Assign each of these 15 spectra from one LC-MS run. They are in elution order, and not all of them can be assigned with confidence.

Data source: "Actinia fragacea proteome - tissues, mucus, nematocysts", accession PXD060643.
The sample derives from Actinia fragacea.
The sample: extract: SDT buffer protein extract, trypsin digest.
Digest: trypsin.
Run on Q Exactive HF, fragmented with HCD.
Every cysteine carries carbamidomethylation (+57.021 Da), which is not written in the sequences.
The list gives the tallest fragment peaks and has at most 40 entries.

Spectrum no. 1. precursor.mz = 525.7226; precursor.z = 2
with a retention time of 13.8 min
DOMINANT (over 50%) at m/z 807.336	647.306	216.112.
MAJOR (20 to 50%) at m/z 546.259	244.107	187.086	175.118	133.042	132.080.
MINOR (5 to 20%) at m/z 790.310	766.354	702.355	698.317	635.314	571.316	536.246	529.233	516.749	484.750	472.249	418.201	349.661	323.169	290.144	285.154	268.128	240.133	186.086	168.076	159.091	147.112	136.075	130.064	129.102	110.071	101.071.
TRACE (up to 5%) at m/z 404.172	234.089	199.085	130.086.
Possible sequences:
- GWCTQQDR | firm
Assignments: Imm-Q at 101.07; Imm-C(cam) at 133.04; Imm-W at 159.09; y1 at 175.12; a2 at 216.11; b2 at 244.11; y2 at 290.14; y6++ at 404.17; y3 at 418.20; y4-NH3 at 529.23; y4 at 546.26; y5 at 647.31; y6-NH3 at 790.31; y6 at 807.34

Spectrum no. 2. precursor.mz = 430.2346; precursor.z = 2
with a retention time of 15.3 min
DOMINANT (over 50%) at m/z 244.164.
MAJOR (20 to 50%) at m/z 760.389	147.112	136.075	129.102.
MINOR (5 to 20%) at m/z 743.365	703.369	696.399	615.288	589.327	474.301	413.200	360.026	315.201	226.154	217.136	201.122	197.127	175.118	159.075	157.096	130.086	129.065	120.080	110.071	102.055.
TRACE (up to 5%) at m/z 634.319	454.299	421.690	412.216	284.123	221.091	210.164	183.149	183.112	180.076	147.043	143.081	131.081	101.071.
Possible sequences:
- VGNDSLVR | firm
Assignments: a2 at 129.10; b2 at 157.10; y1 at 175.12; y4 at 474.30; y5 at 589.33; y6 at 703.37; y7-NH3 at 743.37; y7 at 760.39

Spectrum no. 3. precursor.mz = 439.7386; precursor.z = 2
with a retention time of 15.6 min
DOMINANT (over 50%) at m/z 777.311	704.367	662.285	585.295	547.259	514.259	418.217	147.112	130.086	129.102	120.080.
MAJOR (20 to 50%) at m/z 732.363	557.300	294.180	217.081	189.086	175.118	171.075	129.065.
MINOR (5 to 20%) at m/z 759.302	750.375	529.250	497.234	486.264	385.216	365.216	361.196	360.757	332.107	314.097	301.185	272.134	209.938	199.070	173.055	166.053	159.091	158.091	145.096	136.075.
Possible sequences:
- RDLEAFK | firm
Assignments: Imm-F at 120.08; y1-H2O at 129.10; y1-NH3 at 130.09; y1 at 147.11; b2 at 272.13; y2 at 294.18; y3 at 365.22; b3 at 385.22; a4 at 486.26; b4-NH3 at 497.23; b4 at 514.26; a5 at 557.30; b5 at 585.30; a6 at 704.37; b6 at 732.36

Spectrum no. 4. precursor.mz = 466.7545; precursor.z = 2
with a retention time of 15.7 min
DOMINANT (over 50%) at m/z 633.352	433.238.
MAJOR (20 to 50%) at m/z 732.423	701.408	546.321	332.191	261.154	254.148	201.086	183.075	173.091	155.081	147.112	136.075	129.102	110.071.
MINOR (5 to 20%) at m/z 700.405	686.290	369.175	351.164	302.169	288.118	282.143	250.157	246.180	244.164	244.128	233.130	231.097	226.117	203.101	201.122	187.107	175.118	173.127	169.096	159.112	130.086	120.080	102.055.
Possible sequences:
- EAVSITANK | firm
Assignments: a1 at 102.06; y1-H2O at 129.10; y1-NH3 at 130.09; y1 at 147.11; VS-CO internal at 159.11; VS-H2O internal at 169.10; a2 at 173.09; SI-CO internal at 173.13; b2-H2O at 183.08; VS internal at 187.11; b2 at 201.09; SI internal at 201.12; y2-NH3 at 244.13; y2 at 261.15; b3-H2O at 282.14; SIT internal at 302.17; y3 at 332.19; b4-H2O at 369.18; y4 at 433.24; y5 at 546.32; y6 at 633.35; y7 at 732.42

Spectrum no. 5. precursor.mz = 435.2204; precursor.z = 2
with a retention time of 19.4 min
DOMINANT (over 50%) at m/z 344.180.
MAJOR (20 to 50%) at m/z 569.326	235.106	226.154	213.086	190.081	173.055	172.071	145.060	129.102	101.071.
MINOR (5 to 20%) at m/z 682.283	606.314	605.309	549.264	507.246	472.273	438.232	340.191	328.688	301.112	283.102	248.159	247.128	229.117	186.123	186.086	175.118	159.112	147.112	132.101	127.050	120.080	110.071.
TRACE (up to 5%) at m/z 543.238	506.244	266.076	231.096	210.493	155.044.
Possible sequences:
- DGQPKPDI | firm
Assignments: Imm-Q at 101.07; y1 at 132.10; a2 at 145.06; b2-H2O at 155.04; b2 at 173.06; GQ internal at 186.09; PD internal at 213.09; PK internal at 226.15; y2-H2O at 229.12; y2 at 247.13; b3-H2O at 283.10; b3 at 301.11; y6-H2O++ at 340.19; y3 at 344.18; PKPD internal at 438.23; y4 at 472.27; y5 at 569.33

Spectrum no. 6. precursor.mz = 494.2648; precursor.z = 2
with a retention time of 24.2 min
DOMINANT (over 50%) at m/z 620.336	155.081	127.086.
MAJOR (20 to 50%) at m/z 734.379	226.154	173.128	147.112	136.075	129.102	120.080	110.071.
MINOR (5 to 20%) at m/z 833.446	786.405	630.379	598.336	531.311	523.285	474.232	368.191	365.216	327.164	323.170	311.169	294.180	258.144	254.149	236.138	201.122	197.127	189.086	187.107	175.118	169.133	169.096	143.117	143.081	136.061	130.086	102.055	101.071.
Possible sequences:
- GPVNPGTAFK | firm
Assignments: Imm-F at 120.08; a2 at 127.09; y1-H2O at 129.10; y1-NH3 at 130.09; y1 at 147.11; b2 at 155.08; PV-CO internal at 169.13; PV internal at 197.13; a3 at 226.15; b3-H2O at 236.14; b3 at 254.15; y2 at 294.18; PVN internal at 311.17; PGTA internal at 327.16; y3 at 365.22; b4 at 368.19; PGTAF internal at 474.23; y5 at 523.29; y6 at 620.34; y7 at 734.38; y8 at 833.45

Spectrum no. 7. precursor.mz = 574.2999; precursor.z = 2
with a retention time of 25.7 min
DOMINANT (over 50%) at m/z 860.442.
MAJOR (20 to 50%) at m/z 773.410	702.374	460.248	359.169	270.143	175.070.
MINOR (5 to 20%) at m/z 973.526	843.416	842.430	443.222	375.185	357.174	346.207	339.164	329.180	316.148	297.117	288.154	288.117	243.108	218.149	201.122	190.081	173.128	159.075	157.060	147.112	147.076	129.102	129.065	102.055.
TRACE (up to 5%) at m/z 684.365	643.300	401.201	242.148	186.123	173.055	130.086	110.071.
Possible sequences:
- SSLSAELNQAK | firm
Assignments: Imm-E at 102.06; y1-H2O at 129.10; y1-NH3 at 130.09; a2 at 147.08; y1 at 147.11; b2-H2O at 157.06; SA internal at 159.08; b2 at 175.07; y2-NH3 at 201.12; y2 at 218.15; NQ internal at 243.11; b3-H2O at 270.14; SAE internal at 288.12; b3 at 288.15; y3-NH3 at 329.18; y3 at 346.21; b4-H2O at 357.17; b4 at 375.19; LSAE internal at 401.20; y4-NH3 at 443.22; y4 at 460.25; y6-H2O at 684.37; y6 at 702.37; y7 at 773.41; y8-H2O at 842.43; y8-NH3 at 843.42; y8 at 860.44; y9 at 973.53

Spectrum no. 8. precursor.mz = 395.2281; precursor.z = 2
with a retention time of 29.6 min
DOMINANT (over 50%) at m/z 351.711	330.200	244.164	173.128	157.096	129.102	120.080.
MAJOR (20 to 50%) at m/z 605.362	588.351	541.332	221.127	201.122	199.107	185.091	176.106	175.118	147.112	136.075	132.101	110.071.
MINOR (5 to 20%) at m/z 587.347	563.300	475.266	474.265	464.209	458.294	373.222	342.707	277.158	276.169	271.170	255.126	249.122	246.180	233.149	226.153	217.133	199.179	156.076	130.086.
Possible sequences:
- SPFKPTI | firm
Assignments: Imm-F at 120.08; y1 at 132.10; a2 at 157.10; b2 at 185.09; PT internal at 199.11; KP internal at 226.15; y2 at 233.15; FK internal at 276.17; y3 at 330.20; y6-H2O++ at 342.71; y6++ at 351.71; PFK internal at 373.22; y4 at 458.29; FKPT internal at 474.27; y5-H2O at 587.35; y5 at 605.36

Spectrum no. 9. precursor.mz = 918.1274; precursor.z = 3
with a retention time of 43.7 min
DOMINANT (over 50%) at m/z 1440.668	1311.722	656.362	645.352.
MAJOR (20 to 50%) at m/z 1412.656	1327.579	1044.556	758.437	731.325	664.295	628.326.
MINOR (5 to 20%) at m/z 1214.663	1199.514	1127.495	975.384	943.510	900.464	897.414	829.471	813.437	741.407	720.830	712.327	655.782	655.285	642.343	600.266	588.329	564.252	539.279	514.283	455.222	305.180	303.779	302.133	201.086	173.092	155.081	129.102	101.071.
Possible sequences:
- AETEGSRPENQQLPGLTNAIGPSVASK at M+1 | good
Assignments: Imm-Q at 101.07; y1-H2O at 129.10; PG internal at 155.08; a2 at 173.09; b2 at 201.09; b3 at 302.13; y3 at 305.18; y6 at 588.33; b11++ at 600.27; y7-NH3 at 628.33; y7 at 645.35; b12-H2O++ at 655.29; b12-NH3++ at 655.78; y14++ at 656.36; b12++ at 664.30; b13-NH3++ at 712.33; b13++ at 720.83; b7 at 731.33; y8-NH3 at 741.41; y8 at 758.44; y9 at 829.47; y10 at 943.51; y11 at 1044.56; b11 at 1199.51; y13 at 1214.66; y14 at 1311.72; b12 at 1327.58; a13 at 1412.66; b13 at 1440.67

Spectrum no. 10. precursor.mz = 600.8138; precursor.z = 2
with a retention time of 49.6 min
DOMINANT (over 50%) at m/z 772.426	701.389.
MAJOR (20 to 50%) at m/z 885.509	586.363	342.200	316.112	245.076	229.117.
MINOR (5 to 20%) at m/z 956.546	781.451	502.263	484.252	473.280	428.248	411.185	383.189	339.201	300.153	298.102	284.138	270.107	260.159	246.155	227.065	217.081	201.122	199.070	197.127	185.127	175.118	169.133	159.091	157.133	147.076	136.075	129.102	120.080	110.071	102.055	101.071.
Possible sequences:
- EDALADLNIAR | firm
Assignments: a1 at 102.06; AL-CO internal at 157.13; y1 at 175.12; AL internal at 185.13; DL-CO internal at 201.12; a2 at 217.08; b2-H2O at 227.07; DL internal at 229.12; b2 at 245.08; y2 at 246.16; b3-H2O at 298.10; DAL internal at 300.15; b3 at 316.11; b4-H2O at 411.19; y4 at 473.28; y5 at 586.36; y6 at 701.39; y7 at 772.43; y8 at 885.51; y9 at 956.55

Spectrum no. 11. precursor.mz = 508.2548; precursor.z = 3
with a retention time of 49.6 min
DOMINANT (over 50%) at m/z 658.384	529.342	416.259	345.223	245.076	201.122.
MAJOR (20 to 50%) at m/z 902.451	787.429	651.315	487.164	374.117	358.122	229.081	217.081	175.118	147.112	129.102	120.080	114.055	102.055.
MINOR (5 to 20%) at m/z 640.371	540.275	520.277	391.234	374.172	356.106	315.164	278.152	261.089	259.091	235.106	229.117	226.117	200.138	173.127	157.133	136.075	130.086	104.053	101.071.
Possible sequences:
- AKDPQESIMELMK at M+3 | good
Assignments: Imm-Q at 101.07; Imm-E at 102.06; Imm-M at 104.05; y1-H2O at 129.10; y1-NH3 at 130.09; y1 at 147.11; b2 at 200.14; y2 at 278.15; b3 at 315.16; y3 at 391.23; y4 at 520.28; b5 at 540.28; y5 at 651.32

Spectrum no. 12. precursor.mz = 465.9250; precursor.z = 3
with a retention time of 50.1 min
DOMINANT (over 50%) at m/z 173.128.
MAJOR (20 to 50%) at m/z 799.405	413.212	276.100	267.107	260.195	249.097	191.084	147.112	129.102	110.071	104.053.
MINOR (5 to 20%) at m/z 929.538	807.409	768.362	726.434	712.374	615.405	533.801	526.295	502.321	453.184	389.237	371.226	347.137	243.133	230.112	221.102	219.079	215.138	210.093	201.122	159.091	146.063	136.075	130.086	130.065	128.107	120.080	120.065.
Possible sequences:
- SIEHWQLIELK | firm
Assignments: Imm-H at 110.07; y1-H2O at 129.10; y1-NH3 at 130.09; y1 at 147.11; Imm-W at 159.09; a2 at 173.13; b2 at 201.12; IE-CO internal at 215.14; IE internal at 243.13; EH-H2O internal at 249.10; y2 at 260.20; EH internal at 267.11; y3-H2O at 371.23; y3 at 389.24; EHW internal at 453.18; y4 at 502.32; y8++ at 533.80; y5 at 615.41; y6-NH3 at 726.43; y7 at 929.54

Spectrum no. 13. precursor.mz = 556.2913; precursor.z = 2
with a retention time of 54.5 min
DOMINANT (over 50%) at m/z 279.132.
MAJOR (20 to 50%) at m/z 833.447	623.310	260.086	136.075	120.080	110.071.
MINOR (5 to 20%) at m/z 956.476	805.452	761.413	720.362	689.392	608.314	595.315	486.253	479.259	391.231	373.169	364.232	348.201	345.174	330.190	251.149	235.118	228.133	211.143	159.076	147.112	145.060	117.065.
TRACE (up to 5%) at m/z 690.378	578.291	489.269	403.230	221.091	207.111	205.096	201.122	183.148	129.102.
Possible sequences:
- SGDLLHPLPY | firm
Assignments: Imm-H at 110.07; a2 at 117.07; Imm-Y at 136.08; b2 at 145.06; PL-CO internal at 183.15; PL internal at 211.14; HP internal at 235.12; LH internal at 251.15; b3 at 260.09; y2 at 279.13; a4 at 345.17; LHP internal at 348.20; LLH internal at 364.23; b4 at 373.17; DLLH internal at 479.26; b5 at 486.25; y4 at 489.27; a6 at 595.32; b6 at 623.31; b7 at 720.36; a8 at 805.45; b8 at 833.45

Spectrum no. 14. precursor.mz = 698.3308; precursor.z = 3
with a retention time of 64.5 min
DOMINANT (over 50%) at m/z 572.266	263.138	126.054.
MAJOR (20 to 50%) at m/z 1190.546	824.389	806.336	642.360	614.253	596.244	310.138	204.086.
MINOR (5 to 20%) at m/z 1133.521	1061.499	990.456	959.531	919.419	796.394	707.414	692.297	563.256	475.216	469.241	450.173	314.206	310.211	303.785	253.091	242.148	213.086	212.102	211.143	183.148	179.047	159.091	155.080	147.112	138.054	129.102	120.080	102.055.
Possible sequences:
- YSYLHTSPISN[Deamidated]EKYFDK | speculative
Assignments: Imm-E at 102.06; Imm-F at 120.08; y1-H2O at 129.10; y1 at 147.11; b8++ at 475.22; y4 at 572.27

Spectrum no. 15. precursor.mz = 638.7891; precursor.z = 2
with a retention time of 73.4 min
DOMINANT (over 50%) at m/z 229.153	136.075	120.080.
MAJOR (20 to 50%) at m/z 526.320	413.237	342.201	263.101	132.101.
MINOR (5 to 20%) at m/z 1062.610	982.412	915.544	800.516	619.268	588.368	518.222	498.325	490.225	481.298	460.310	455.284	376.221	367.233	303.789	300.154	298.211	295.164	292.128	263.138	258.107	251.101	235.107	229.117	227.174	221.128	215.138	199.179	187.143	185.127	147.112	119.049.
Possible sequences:
- TPYQEFTDYL | fair
Assignments: Imm-F at 120.08; y1 at 132.10; Imm-Y at 136.08; y2 at 295.16; b4 at 490.23; PYQE internal at 518.22; b5 at 619.27; b8 at 982.41